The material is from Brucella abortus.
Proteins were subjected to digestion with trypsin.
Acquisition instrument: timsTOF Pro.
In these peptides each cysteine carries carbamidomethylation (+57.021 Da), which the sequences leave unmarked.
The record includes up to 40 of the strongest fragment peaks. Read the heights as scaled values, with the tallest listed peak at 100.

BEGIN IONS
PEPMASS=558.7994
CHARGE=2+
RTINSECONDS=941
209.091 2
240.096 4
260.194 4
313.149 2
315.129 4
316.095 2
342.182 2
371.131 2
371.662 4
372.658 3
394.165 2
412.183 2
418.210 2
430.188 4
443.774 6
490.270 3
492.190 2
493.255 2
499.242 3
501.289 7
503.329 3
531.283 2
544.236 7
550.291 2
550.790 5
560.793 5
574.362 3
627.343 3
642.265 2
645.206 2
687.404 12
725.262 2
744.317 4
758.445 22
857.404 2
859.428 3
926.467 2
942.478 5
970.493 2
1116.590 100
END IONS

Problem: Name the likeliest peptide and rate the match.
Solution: DDKANAELIK
Chance of being right: 0.99
Lower-ranked matches: nothing close

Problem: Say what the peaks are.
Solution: 1116.590 parent, 758.445 y7, 687.404 y6, 544.236 b5, 501.289 y9^2, 443.774 y8^2, 260.194 y2, 744.317 b7, 315.129 int. NAE, 430.188 b4, 372.658 b7^2, 550.291 parent-NH3^2, 412.183 b4-H2O, 857.404 b8, 970.493 b9